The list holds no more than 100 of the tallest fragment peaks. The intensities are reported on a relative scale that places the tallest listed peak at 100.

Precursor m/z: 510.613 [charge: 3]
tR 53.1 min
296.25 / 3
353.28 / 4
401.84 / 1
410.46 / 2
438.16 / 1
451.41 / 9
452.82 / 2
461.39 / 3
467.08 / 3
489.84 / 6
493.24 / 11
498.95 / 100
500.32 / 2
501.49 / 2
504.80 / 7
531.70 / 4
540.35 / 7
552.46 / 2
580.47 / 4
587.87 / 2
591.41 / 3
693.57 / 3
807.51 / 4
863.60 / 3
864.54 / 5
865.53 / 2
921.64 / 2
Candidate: [Acetyl]-ASHLELNNGTK[TMTpro]
Probability: 99%
Matched intensity: 20%
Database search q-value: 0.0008
Source protein: Aldo-keto reductase family 1 member B1 (Akr1b1, P45376)
Residues: 2-12
Measured neutral mass: 1528.817 Da
Residues the ladder does not order: A1-E5, T10-K11
Explained peaks: 580.47 (b5); 693.57 (b6 +L); 807.51 (b7 +N); 921.64 (b8 +N); 461.39 (b8^2+); 489.84 (b9^2+ +G); 410.46 (y5-H2O^2+); 451.41 (b4 or y1); 504.80 (p-H2O^3+)

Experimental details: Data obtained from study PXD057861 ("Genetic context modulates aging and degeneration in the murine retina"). Sampled organism(s): Mus musculus. Conditions of this sample: material: retina; mixed conditions: nine mouse strains at 4, 12 and 18 months, both sexes, plus pooled carrier channel. For digestion, trypsin was used. MS instrument: Orbitrap Eclipse | fragmentation: CID. Low-resolution MS/MS; allow 0.5 m/z on fragment masses.